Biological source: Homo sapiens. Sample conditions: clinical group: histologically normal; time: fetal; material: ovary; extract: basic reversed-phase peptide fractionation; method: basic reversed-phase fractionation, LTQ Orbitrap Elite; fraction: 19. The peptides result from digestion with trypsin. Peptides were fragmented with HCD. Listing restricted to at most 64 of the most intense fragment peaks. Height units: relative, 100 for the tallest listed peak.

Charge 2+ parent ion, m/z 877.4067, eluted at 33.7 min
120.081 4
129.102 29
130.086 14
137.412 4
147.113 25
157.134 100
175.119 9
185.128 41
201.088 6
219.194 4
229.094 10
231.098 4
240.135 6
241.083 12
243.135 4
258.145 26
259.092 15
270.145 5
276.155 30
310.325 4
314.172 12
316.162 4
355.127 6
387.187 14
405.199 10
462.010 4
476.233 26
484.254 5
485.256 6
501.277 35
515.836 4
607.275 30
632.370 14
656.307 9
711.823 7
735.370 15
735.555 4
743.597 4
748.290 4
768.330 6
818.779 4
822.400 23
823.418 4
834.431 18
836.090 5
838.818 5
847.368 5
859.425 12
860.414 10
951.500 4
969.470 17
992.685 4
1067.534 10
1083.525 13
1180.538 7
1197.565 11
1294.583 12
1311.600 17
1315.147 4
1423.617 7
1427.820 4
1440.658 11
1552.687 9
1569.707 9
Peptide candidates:
1. AIEENNNFSKMAEEK (0.65)
2. ALEENNNFSKMAEEK (0.35)
These differ only by I and L, which have the same mass.
Interpreted peaks (top candidate): 120.081 F immonium, 129.102 y1-18, 130.086 y1-17, 147.113 y1, 157.134 a2, 185.128 b2, 201.088 internal-AE, 229.094 internal-NN, 231.098 internal-EE-28, 241.083 internal-EE-18, 243.135 internal-IE, 258.145 y2-18, 259.092 internal-EE, 276.155 y2, 314.172 b3, 387.187 y3-18, 405.199 y3, 476.233 y4, 607.275 y5, 656.307 y11^2+, 711.823 y12-18^2+, 735.370 y6, 822.400 y7, 969.470 y8, 1083.525 y9, 1180.538 y10-17, 1197.565 y10, 1294.583 y11-17, 1311.600 y11, 1423.617 y12-17, 1440.658 y12